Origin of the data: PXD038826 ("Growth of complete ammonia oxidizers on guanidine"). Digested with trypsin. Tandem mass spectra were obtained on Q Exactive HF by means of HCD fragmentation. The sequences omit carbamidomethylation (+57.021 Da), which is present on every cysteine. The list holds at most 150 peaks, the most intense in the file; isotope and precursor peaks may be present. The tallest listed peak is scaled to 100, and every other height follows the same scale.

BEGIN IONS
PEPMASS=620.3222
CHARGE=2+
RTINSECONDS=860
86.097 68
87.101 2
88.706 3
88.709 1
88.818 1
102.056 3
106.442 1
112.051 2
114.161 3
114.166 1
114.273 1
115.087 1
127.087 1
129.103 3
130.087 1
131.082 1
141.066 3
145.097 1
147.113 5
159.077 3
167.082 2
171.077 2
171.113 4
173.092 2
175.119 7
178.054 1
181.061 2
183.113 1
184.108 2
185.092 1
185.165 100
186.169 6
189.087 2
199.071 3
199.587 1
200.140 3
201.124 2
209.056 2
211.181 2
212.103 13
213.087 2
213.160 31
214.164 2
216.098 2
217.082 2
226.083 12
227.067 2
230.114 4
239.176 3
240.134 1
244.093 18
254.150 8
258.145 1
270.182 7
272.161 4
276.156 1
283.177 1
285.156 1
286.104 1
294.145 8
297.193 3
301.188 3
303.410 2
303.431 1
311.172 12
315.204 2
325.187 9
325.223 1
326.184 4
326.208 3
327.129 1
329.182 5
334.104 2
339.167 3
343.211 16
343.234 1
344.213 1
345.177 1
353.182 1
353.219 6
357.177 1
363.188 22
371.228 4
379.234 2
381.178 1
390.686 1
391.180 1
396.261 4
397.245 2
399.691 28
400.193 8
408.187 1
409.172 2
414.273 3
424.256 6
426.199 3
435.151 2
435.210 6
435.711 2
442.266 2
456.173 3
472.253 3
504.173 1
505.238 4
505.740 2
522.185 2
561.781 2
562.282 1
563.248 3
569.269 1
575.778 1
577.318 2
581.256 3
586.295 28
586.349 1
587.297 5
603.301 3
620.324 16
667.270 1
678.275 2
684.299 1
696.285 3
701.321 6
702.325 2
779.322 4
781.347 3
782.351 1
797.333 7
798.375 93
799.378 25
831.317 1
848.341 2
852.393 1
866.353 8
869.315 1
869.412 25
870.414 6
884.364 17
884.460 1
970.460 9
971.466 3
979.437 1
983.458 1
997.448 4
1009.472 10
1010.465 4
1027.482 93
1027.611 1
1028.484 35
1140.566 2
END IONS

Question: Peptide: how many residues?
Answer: Residue count: 12.

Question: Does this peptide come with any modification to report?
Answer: No.

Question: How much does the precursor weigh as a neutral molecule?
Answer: Neutral mass = 2 × (m/z − 1.00728) = 1238.630 Da.

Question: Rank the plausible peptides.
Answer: VIGTAPDNEPAR
How sure: very strong, 99%

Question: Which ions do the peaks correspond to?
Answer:
175.119 → y(1)+
343.211 → y(3)+
472.253 → y(4)+
586.295 → y(5)+
701.321 → y(6)+
798.375 → y(7)+
399.691 → y(7)++
869.412 → y(8)+
435.210 → y(8)++
970.460 → y(9)+
1027.482 → y(10)+
1140.566 → y(11)+
213.160 → b(2)+
270.182 → b(3)+
371.228 → b(4)+
442.266 → b(5)+
326.184 → y(3)-NH3+
569.269 → y(5)-NH3+
684.299 → y(6)-NH3+
781.347 → y(7)-NH3+
390.686 → y(7)-H2O++
391.180 → y(7)-NH3++
852.393 → y(8)-NH3+
1009.472 → y(10)-H2O+
505.238 → y(10)-H2O++
561.781 → y(11)-H2O++
353.219 → b(4)-H2O+
424.256 → b(5)-H2O+
185.165 → a(2)+
343.234 → a(4)+
414.273 → a(5)+
620.324 → precursor++
131.082 → GT-CO internal
141.066 → GT-H2O internal
145.097 → TA-CO internal
159.077 → GT internal
171.113 → IG internal
173.092 → TA internal
185.092 → PD-CO internal
212.103 → GTA-H2O internal
213.087 → PD internal
216.098 → NE-CO internal
226.083 → NE-H2O internal
230.114 → GTA internal
244.093 → NE internal
254.150 → IGT-H2O internal
272.161 → IGT internal
327.129 → PDN internal
456.173 → PDNE internal
86.097 → imm. L/I
102.056 → imm. E
87.101 → imm. L/I iso1
186.169 → a(2)+ iso1
214.164 → b(2)+ iso1
344.213 → y(3)+ iso1
400.193 → y(7)++ iso1
435.711 → y(8)++ iso1
505.740 → y(10)-H2O++ iso1
562.282 → y(11)-H2O++ iso1
587.297 → y(5)+ iso1
702.325 → y(6)+ iso1
782.351 → y(7)-NH3+ iso1
799.378 → y(7)+ iso1
870.414 → y(8)+ iso1
971.466 → y(9)+ iso1
1028.484 → y(10)+ iso1

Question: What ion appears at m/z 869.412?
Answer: The m/z 869.412 peak is y(8)+, meaning the last 8 residues (APDNEPAR), charge 1+.

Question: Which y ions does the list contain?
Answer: y1, y3, y4, y5, y6, y7, y8, y9, y10 and y11.

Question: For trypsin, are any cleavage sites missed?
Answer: There are none.

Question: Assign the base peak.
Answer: The ion observed at m/z 185.165 is a(2)+. It represents the first 2 residues (VI), charge 1+, minus CO.